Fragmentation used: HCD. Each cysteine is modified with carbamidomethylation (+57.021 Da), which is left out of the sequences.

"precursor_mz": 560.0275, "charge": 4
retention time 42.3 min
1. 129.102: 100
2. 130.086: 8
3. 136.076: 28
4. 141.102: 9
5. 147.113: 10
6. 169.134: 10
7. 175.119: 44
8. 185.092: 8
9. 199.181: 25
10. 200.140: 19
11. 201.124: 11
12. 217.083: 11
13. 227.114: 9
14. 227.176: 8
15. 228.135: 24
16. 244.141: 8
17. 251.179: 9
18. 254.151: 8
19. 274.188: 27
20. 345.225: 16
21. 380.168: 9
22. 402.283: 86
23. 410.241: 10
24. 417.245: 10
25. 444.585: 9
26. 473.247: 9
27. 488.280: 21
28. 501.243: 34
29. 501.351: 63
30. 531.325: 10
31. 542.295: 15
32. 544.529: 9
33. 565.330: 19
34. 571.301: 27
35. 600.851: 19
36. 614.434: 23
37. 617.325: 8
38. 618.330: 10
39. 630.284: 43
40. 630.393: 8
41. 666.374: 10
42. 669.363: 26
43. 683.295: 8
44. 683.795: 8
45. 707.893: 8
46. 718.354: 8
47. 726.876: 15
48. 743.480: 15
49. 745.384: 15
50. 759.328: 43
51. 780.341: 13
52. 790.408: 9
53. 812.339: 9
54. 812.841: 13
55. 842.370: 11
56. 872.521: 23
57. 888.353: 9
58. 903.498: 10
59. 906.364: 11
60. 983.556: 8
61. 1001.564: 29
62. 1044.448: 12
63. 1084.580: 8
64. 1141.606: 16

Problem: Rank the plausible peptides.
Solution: SRQEEEM(ox)MAKEEELVKVR
Confidence in the match: 98%

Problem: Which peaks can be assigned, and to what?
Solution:
175.119 y1
200.140 int(AK)
227.114 b2-NH3
244.141 b2
251.179 y4++
274.188 y2
380.168 b6++
402.283 y3
444.585 y11+++
473.247 a4
501.243 b4
501.351 y4
565.330 y9++
600.851 y10++
614.434 y5
630.284 b5
666.374 y11++
683.295 b11++
683.795 b11++ 13C
743.480 y6
759.328 b6
812.339 b13++
812.841 b13++ 13C
842.370 b7-CH4SO
872.521 y7
888.353 b7-H2O
906.364 b7
983.556 y8-H2O
1001.564 y8
1044.448 b9-CH4SO

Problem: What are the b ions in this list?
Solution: b2, b4, b5, b6, b7, b11 and b13.

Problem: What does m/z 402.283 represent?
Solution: The signal at m/z 402.283 corresponds to y3, namely the last 3 residues (KVR), charge 1+.